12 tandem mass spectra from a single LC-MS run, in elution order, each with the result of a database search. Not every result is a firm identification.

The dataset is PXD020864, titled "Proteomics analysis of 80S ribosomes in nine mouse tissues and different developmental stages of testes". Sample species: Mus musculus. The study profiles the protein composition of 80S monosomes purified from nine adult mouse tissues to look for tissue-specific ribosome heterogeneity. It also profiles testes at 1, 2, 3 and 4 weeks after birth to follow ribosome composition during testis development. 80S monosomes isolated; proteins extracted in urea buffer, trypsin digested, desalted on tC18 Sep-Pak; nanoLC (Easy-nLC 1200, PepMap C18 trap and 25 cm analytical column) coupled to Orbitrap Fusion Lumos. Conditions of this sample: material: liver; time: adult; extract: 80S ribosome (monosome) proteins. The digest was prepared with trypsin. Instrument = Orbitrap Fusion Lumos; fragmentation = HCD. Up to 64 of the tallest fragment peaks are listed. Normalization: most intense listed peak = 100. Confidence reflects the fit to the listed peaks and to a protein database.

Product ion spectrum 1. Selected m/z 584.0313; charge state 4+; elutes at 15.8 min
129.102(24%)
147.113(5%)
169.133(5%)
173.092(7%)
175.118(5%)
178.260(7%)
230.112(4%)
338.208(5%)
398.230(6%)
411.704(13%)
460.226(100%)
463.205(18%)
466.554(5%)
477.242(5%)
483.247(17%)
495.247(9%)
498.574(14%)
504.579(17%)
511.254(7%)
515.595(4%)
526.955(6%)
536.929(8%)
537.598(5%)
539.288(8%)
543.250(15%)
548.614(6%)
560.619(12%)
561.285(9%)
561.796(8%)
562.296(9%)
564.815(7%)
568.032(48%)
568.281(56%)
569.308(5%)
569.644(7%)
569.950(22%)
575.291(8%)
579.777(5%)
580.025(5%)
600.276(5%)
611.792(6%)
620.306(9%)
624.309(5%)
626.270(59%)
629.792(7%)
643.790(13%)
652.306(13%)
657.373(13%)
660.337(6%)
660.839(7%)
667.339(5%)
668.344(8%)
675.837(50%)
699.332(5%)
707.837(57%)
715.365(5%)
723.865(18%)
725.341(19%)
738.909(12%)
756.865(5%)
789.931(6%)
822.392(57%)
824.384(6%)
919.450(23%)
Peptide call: RPMGQM[+15.9949]RPDNSKPPVYGAC[+57.0215]R
Chance of being right: 50%
Other possibilities: RPM[+15.9949]GQMRPDNSKPPVYGAC[+57.0215]R - 40%
The site of the modification is ambiguous.
Protein's organism: Mus musculus
Peak assignments for the first candidate:
- 175.118: y1
- 463.205: y4
- 626.270: y5
- 725.341: y6
- 822.392: y7
- 411.704: y7²⁺
- 919.450: y8
- 460.226: y8²⁺
- 543.250: b9²⁺
- 600.276: b10²⁺
- 643.790: b11²⁺
- 707.837: b12²⁺
- 504.579: b13³⁺
- 536.929: b14³⁺
- 569.950: b15³⁺
- 624.309: b16³⁺
- 699.332: b12-NH3²⁺
- 568.032: precursor-CH4SO⁴⁺
- 579.777: precursor-NH3⁴⁺
- 568.281: precursor-CH4SO⁴⁺ 13C
- 580.025: precursor-NH3⁴⁺ 13C

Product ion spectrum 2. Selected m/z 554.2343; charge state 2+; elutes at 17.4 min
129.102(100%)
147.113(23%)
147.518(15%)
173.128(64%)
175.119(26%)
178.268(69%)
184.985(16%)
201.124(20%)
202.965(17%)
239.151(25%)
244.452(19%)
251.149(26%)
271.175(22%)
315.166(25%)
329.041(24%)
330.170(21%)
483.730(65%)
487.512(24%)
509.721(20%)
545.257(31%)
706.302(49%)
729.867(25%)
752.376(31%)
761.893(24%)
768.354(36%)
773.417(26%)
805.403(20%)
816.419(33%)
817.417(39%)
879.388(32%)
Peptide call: no peptide assigned

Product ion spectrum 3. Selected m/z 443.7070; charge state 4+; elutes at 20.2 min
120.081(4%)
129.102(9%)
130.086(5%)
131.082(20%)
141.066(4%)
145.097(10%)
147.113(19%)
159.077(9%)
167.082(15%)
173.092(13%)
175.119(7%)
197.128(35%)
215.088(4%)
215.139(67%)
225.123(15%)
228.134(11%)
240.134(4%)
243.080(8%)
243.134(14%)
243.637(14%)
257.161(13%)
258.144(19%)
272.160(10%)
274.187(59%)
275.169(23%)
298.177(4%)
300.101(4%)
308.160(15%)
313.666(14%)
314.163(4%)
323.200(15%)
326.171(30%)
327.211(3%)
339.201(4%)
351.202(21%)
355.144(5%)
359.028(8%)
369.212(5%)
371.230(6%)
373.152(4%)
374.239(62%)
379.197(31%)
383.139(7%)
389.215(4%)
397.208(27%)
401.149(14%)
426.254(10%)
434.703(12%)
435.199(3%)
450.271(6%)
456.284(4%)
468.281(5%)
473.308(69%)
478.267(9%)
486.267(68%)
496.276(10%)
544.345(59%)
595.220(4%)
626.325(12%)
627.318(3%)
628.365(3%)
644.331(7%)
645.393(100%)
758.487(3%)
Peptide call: no peptide assigned

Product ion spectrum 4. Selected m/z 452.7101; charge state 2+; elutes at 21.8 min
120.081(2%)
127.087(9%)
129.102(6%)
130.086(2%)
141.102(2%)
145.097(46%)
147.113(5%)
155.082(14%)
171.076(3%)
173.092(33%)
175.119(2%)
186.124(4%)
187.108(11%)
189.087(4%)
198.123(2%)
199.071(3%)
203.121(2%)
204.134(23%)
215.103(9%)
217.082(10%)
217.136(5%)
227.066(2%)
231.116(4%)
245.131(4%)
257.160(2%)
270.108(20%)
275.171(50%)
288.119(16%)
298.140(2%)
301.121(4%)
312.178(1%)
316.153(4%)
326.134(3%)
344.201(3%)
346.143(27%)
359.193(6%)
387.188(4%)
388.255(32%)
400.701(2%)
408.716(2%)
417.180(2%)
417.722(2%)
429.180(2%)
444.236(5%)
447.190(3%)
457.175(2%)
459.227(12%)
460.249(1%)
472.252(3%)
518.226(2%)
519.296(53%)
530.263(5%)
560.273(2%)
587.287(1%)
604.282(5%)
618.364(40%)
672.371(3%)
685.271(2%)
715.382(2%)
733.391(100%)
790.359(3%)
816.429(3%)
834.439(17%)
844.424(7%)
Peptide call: no peptide assigned
A peptide near this m/z would explain some peaks: ATDVMIAGK, charge 2, m/z 453.24; its peaks: y1 147.113, b2 173.092, y2 204.134, y3 275.171, b3 288.119, b4 387.188, y4 388.255, b5 518.226, y5 519.296, y6 618.364, y7 733.391, y8 834.439

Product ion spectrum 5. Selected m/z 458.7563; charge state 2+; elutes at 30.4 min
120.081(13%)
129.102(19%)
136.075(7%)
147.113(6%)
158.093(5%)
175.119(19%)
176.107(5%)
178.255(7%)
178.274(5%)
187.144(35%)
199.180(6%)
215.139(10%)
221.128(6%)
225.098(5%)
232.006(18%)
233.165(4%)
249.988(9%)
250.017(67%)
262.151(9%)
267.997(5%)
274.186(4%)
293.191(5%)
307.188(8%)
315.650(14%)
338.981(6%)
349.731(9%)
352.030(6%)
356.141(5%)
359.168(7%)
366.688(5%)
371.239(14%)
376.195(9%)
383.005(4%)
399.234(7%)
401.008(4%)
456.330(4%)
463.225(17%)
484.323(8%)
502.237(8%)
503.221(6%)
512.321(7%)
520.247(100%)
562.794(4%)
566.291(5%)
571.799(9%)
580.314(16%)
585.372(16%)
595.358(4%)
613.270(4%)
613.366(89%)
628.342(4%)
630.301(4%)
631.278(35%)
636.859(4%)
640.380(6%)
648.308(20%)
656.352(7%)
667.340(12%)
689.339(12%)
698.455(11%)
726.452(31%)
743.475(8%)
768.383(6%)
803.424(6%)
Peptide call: unassigned

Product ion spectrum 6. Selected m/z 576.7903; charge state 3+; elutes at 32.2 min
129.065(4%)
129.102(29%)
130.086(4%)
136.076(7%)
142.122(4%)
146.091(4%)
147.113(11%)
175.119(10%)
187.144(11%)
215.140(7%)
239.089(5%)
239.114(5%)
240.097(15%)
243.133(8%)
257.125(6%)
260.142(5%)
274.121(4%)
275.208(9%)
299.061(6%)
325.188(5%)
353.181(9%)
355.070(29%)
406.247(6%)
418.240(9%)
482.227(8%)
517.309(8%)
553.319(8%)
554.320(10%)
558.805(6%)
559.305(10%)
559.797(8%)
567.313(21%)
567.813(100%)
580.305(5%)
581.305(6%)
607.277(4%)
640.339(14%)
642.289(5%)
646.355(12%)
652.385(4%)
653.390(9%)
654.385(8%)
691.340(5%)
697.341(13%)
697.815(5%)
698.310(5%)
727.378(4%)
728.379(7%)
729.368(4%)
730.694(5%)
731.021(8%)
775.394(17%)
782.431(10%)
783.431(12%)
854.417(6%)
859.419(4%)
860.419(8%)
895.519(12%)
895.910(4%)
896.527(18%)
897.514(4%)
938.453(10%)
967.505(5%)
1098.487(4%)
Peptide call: unidentified

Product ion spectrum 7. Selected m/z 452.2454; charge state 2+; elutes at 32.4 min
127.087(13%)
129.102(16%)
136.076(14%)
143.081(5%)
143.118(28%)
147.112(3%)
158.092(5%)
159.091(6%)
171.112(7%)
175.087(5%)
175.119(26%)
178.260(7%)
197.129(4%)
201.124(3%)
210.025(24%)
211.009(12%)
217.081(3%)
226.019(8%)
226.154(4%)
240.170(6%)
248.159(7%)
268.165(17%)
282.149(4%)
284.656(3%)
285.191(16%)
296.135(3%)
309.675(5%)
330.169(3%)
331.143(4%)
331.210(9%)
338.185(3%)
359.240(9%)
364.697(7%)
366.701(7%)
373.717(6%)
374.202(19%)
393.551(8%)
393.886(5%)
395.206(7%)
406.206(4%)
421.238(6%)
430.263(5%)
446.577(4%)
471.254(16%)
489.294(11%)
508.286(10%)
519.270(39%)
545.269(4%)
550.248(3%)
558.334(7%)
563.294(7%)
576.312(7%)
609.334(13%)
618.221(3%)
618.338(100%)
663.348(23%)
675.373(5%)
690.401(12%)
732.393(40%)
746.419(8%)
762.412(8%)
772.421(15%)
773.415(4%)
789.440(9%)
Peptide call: no confident match

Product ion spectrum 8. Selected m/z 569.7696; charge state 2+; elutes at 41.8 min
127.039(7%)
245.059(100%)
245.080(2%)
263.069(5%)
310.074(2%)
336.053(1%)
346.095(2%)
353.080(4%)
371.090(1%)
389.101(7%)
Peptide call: unknown

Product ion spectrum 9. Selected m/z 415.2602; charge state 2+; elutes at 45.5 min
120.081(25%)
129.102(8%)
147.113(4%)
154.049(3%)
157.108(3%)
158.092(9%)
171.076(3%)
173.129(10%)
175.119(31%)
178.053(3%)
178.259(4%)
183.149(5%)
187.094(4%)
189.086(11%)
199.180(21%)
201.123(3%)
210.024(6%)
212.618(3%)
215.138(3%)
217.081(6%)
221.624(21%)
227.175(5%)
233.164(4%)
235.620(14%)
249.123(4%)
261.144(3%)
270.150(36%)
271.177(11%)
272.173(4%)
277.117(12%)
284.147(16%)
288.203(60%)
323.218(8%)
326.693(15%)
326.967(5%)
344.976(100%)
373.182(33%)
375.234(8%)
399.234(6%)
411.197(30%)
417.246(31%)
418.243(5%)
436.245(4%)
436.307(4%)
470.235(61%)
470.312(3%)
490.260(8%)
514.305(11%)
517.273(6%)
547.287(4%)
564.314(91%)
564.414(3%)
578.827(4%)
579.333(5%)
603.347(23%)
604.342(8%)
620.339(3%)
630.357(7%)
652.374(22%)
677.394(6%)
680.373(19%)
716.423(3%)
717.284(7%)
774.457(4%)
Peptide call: LIIDVTR
Chance of being right: 55%
Other possibilities: LLIDSLR - 5%; IILDSIR - 5%; LLLDSIR - 5%
Peak assignments for the first candidate:
- 175.119: y1
- 375.234: y3
- 490.260: y4
- 603.347: y5
- 716.423: y6
- 227.175: b2
- 157.108: y1-H2O
- 158.092: y1-NH3
- 199.180: a2
Further peaks fit a co-eluting peptide: SERPPIFEIR, charge 3, m/z 415.23; its peaks: b2 217.081, y2 288.203, b3 373.182, y3 417.246, b4 470.235, y4 564.314, y5 677.394, b6 680.373

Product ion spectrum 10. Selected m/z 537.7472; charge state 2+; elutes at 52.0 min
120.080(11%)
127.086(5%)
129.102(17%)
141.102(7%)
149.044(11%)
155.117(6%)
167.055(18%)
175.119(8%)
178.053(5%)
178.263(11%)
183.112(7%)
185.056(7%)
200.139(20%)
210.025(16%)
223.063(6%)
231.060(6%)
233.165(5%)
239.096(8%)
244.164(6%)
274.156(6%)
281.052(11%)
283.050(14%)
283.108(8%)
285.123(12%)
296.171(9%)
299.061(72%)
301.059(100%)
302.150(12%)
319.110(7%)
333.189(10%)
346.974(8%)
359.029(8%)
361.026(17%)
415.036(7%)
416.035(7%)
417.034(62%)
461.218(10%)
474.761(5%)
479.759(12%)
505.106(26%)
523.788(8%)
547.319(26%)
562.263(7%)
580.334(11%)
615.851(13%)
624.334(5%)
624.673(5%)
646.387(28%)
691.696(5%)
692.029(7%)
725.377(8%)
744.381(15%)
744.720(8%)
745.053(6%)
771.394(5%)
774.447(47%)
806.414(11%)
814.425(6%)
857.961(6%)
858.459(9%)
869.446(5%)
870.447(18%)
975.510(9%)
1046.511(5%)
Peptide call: unidentified

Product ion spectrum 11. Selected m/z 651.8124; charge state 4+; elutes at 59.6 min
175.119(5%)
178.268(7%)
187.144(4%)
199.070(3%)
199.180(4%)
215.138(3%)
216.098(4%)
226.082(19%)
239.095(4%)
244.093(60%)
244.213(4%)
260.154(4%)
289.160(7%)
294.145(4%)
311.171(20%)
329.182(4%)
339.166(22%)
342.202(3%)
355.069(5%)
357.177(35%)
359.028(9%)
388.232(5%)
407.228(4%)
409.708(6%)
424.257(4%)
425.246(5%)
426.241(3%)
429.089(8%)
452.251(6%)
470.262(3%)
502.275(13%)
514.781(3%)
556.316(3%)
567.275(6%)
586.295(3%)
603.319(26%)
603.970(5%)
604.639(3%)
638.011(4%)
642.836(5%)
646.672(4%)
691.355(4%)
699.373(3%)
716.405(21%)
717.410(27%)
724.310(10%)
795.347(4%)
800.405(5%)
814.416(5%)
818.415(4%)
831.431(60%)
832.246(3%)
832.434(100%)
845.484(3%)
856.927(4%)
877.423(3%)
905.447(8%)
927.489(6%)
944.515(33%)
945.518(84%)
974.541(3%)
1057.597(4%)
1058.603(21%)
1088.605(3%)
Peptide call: not identified
A peptide near this m/z would explain some peaks: ENIIDLTNVNR, charge 2, m/z 650.84; its peaks: y1 175.119, b2 244.093, y2 289.160, b3 357.177, y3 388.232, b4 470.262, y4 502.275, y5 603.319, y6 716.405, y7 831.431, y8 944.515, y9 1057.597

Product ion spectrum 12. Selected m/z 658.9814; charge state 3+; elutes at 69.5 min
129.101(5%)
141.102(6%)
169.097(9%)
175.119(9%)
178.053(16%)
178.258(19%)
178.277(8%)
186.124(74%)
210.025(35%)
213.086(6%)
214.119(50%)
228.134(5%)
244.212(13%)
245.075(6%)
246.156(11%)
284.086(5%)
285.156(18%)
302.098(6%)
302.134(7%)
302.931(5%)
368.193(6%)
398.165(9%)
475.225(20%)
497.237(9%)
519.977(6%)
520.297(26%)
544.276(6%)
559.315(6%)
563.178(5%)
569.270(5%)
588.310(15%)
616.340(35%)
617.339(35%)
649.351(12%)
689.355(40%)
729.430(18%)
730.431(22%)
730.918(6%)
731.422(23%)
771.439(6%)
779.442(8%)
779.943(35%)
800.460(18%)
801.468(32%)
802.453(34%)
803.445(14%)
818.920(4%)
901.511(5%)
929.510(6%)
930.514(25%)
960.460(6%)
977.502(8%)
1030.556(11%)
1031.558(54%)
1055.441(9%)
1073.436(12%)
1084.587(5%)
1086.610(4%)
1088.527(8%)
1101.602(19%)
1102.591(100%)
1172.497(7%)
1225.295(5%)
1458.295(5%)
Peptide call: not identified
A peptide near this m/z would explain some peaks: NVATEALGALEAR, charge 2, m/z 657.85; its peaks: y1 175.119, b2 214.119, y2 246.156, b3 285.156, y6 616.340, y7 729.430, y8 800.460, y9 929.510, y10 1030.556